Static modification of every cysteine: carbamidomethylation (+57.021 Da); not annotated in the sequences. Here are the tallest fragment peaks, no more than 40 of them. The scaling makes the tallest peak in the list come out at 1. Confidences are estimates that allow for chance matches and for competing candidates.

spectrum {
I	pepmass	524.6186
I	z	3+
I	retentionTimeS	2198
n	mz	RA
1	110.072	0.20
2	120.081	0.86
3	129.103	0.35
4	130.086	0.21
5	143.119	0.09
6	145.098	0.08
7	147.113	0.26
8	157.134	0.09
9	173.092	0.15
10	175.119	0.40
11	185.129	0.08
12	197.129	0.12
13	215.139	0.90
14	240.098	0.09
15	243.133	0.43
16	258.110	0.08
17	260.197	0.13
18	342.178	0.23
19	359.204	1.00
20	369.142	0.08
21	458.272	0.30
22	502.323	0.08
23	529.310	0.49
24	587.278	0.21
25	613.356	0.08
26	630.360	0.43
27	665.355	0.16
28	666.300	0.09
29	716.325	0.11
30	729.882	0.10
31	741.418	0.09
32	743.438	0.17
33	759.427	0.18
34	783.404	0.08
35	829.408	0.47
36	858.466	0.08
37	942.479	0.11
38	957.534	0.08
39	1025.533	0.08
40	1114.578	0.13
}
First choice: LESERVDITAVPSR
Est. probability: 99%
Mods: none; Precursor mass error: +1.6 ppm; Share of listed intensity explained: 63%; Backbone bonds with an ion: 10 of 13
Peaks accounted for: y1 175.12; y3 359.20; y4 458.27; y5 529.31; y6 630.36; y7 743.44; y8 858.47; y9 957.53; y12++ 665.36; y13++ 729.88; b2 243.13; b7 829.41; b8 942.48; b10 1114.58; y3-NH3 342.18; b9-H2O 1025.53; a2 215.14; int TA-CO 145.10; int TA 173.09; int VP 197.13

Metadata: Material from Microbacterium sp. was analysed. The study examines the proteome of Microbacterium sp. HG3 exposed to 10 µM uranyl nitrate compared with unexposed control cultures. Samples were taken 30 min, 4 h and 24 h after exposure, and spectra were searched against a protein database derived from the strain's complete genome. Sample details: strain: HG3. Digest: trypsin. For these measurements the instrument was Q Exactive HF.